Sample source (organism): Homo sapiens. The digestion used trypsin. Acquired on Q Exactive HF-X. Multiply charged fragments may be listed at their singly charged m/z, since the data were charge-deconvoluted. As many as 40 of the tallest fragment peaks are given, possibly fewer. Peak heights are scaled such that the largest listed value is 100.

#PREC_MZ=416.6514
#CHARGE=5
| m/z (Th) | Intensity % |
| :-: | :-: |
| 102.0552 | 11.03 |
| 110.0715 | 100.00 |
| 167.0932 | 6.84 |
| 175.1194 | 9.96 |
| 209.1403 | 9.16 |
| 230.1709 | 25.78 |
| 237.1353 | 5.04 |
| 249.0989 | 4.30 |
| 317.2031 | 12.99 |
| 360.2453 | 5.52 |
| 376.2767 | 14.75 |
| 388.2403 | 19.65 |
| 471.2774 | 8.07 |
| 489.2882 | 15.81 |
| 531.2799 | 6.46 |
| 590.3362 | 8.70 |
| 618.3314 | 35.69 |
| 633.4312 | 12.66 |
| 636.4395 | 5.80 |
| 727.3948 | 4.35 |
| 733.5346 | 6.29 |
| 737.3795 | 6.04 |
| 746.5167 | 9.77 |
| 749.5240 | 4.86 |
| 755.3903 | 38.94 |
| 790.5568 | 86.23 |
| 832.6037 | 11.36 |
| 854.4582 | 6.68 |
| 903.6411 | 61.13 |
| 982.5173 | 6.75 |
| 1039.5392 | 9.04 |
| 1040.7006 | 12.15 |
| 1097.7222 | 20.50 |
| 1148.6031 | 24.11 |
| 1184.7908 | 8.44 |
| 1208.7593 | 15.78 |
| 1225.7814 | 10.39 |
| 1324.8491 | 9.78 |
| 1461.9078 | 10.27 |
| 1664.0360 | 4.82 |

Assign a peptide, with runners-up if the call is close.
[TMT6plex]-SATEHVQGHLGK[TMT6plex]K[TMT6plex]
Certainty: confident

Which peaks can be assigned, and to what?
- Imm-H, 110.0715
- y3, 790.5568
- y4, 903.6411
- b5, 755.3903
- b4, 618.3314
- intact tag, 230.1709
- y6, 1097.7222
- b2, 388.2403
- b3, 489.2882
- y7-NH3, 1208.7593
- y1, 376.2767
- b1, 317.2031
- y5, 1040.7006
- Imm-E, 102.0552
- y7, 1225.7814
- y9, 1461.9078
- y8, 1324.8491
- int HV-CO, 209.1403
- b8, 1039.5392
- a4, 590.3362
- b3-H2O, 471.2774
- b7, 982.5173
- b6, 854.4582
- y2, 733.5346
- b5-H2O, 737.3795
- a2, 360.2453
- int HV, 237.1353
- a5, 727.3948